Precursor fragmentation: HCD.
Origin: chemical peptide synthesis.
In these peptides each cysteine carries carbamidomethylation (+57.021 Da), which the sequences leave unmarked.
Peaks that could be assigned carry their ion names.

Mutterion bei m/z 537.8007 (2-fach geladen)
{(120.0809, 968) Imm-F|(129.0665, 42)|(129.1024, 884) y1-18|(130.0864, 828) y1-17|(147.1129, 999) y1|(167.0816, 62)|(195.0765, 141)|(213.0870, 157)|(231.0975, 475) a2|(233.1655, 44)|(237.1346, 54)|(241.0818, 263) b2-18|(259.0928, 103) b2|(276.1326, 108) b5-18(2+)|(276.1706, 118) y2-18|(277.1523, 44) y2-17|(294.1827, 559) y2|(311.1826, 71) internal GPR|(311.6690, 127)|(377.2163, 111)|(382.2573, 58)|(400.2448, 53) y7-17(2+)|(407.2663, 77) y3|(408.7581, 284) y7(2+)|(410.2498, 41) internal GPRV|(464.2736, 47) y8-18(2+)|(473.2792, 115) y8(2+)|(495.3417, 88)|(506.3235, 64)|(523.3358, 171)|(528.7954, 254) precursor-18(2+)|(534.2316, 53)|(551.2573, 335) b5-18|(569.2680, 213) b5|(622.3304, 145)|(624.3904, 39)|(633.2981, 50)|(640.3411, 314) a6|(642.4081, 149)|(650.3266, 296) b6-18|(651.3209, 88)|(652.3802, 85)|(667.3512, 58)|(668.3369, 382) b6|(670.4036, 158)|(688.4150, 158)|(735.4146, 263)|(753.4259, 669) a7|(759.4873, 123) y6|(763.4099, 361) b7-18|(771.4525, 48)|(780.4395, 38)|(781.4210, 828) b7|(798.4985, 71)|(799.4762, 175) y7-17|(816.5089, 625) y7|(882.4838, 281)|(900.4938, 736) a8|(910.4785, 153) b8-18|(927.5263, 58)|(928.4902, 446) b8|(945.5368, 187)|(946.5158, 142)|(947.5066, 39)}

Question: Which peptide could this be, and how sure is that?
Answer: EEGPRVLFK
Confidence in the match: 99%

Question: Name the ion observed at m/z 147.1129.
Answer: The peak at m/z 147.1129 belongs to y1, i.e. the last residue (K), charge 1+.

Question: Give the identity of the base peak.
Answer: The peak at m/z 147.1129 belongs to y1, i.e. the last residue (K), charge 1+.

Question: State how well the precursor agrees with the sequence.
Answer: With a calculated m/z of 537.8007, the error comes to -0.1 ppm.